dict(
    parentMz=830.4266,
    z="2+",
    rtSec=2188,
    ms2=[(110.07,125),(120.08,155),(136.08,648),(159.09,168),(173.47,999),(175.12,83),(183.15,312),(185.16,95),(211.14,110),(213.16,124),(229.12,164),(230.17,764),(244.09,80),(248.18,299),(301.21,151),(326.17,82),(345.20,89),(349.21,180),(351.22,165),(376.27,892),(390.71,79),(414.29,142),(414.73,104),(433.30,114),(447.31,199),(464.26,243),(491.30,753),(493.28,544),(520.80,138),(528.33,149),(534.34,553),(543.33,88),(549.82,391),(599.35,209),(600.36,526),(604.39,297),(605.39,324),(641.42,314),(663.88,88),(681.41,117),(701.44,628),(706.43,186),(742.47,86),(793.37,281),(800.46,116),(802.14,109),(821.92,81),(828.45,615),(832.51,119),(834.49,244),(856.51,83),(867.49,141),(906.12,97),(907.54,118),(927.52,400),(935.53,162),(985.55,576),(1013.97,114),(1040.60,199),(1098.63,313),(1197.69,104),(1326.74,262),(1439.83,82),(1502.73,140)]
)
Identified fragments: 376.27 y1, 433.30 y2, 534.34 y3, 681.41 y4, 867.49 y5, 345.20 b1, 793.37 b4, 821.92 p-NH3++, 120.08 imm(F), 159.09 imm(W), 230.17 intact tag
Sequences that fit:
1. [TMT6plex]-DFWDWFTGK[TMT6plex] [very likely]
Theoretical neutral mass: 1658.8499 Da | Error: -6.8 ppm | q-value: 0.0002 | Organism: Chaetomium thermophilum | Observed mass: 1658.839 Da

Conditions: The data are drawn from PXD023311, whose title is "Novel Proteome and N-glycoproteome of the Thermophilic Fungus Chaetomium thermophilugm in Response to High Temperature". The material is from Thermochaetoides thermophila. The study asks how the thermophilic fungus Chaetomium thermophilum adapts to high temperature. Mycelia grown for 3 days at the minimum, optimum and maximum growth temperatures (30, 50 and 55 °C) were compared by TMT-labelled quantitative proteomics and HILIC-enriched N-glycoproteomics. Experimental condition: strain: CGMCC 3.17990; material: mycelium; medium: CCM medium; time: 3 days growth; temperature: 30, 50 and 55 °C mixed in one TMT set; fraction: 15. The protease here was trypsin. Instrument: Q Exactive Plus; fragmentation: HCD.